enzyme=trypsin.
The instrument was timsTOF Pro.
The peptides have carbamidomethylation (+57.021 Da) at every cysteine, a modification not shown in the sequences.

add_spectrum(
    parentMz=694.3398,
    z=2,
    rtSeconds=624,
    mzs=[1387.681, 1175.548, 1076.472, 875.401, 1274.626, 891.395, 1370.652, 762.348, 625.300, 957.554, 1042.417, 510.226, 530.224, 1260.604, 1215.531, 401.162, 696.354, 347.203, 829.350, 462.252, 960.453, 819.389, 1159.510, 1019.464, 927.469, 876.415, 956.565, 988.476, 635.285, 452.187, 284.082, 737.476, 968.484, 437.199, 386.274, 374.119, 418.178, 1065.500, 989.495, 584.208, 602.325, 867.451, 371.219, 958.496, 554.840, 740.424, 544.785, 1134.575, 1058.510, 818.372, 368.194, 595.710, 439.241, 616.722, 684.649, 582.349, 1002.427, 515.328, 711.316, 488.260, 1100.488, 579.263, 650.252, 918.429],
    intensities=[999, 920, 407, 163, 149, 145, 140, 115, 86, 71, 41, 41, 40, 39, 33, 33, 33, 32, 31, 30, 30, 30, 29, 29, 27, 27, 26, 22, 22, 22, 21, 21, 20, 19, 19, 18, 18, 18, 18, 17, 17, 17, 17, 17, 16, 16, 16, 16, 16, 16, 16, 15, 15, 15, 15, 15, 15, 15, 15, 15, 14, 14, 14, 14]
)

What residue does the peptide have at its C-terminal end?
Arginine, i.e. R.

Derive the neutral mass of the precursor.
Result 1386.665 Da; calc: (m/z − 1.00728) × 2.

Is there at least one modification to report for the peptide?
No reportable modification.

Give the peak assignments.
y3+ 347.203, y5+ 625.300, y6+ 762.348, y7+ 891.395, y8+ 1019.464, y8++ 510.226, y9+ 1076.472, y10+ 1175.548, y11+ 1274.626, y7-H2O++ 437.199, y8-NH3+ 1002.427, y9-NH3++ 530.224, y10-H2O++ 579.263, internal GQEH 452.187

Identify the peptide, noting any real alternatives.
LVVGQEHYDTAR
Reliability: 90%
Competing matches: none close

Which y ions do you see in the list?
y3, y5, y6, y7, y8, y9, y10 and y11.